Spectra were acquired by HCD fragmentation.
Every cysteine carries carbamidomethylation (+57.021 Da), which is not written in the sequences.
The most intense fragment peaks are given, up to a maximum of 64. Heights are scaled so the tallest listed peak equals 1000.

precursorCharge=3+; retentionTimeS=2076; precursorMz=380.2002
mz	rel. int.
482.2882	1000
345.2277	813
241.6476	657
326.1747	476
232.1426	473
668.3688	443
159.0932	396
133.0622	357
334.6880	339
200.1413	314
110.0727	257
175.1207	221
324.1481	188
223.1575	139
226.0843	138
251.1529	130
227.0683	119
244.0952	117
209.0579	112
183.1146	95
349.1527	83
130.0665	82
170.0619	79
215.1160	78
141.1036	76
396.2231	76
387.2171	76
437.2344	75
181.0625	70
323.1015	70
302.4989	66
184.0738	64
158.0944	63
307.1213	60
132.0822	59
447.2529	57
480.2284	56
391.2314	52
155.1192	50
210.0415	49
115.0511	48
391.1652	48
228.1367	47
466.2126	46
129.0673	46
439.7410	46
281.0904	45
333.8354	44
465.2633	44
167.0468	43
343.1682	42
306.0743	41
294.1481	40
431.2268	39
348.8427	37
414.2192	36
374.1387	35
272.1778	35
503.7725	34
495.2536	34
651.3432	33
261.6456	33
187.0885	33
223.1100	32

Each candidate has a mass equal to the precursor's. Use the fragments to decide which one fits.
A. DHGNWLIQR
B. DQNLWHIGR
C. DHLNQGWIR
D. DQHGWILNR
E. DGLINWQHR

B = DQNLWHIGR. Matched ions (b and y): 1 for A, 9 for B, 2 for C, 2 for D and 1 for E.

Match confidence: 99%
Peak assignments: 482.2882: y4, 345.2277: y3, 241.6476: y4^2, 326.1747: y5-NH3^2, 232.1426: y2, 668.3688: y5, 159.0932: imm W, 334.6880: y5^2, 200.1413: internal NL-CO, 110.0727: imm H, 175.1207: y1, 324.1481: internal WH, 223.1575: internal HI-CO, 226.0843: b2-H2O, 251.1529: internal HI, 227.0683: b2-NH3, 244.0952: b2, 215.1160: y2-NH3, 437.2344: internal LWH, 158.0944: y1-NH3, 391.2314: y6^2, 228.1367: internal NL, 439.7410: y7-NH3^2, 465.2633: y4-NH3, 414.2192: internal NLW, 503.7725: y8-NH3^2, 651.3432: y5-NH3